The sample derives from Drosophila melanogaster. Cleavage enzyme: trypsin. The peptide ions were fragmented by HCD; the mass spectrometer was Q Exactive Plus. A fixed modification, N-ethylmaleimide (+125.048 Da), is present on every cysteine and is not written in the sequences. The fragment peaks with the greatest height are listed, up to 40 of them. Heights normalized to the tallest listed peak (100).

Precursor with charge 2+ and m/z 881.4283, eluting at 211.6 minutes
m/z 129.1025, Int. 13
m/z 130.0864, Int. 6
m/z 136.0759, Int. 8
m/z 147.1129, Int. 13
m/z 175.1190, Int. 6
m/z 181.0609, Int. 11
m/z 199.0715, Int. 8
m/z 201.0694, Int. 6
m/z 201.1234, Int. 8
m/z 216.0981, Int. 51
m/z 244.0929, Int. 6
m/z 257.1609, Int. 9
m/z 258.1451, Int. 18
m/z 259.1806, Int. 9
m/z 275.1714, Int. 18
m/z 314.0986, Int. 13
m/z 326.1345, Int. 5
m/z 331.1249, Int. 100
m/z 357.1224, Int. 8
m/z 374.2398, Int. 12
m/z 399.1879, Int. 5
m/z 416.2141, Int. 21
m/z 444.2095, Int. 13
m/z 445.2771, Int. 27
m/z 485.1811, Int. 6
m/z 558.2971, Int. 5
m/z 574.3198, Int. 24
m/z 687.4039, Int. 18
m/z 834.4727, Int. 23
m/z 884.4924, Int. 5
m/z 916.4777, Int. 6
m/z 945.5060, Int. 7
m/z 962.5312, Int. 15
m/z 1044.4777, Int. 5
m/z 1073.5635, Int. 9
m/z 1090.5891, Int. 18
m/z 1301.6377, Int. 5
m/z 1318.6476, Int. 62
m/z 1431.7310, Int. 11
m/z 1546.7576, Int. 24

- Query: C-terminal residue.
  Lysine, K.

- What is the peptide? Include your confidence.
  {"SQDICQQFLEAVQK": "confident"}

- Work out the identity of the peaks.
  y1-H2O 129.1025, y1-NH3 130.0864, y1 147.1129, b2-NH3 199.0715, b2 216.0981, QD internal 244.0929, y2-H2O 257.1609, y2-NH3 258.1451, y2 275.1714, b3-NH3 314.0986, b3 331.1249, CQ internal 357.1224, y3 374.2398, a4 416.2141, b4 444.2095, y4 445.2771, CQQ internal 485.1811, y5 574.3198, y6 687.4039, y7 834.4727, y8-NH3 945.5060, y8 962.5312, y9-NH3 1073.5635, y9 1090.5891, y10 1318.6476, y11 1431.7310, y12 1546.7576

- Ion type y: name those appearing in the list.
  y1, y2, y3, y4, y5, y6, y7, y8, y9, y10, y11 and y12.

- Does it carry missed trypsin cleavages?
  None were missed.

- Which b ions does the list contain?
  b2, b3 and b4.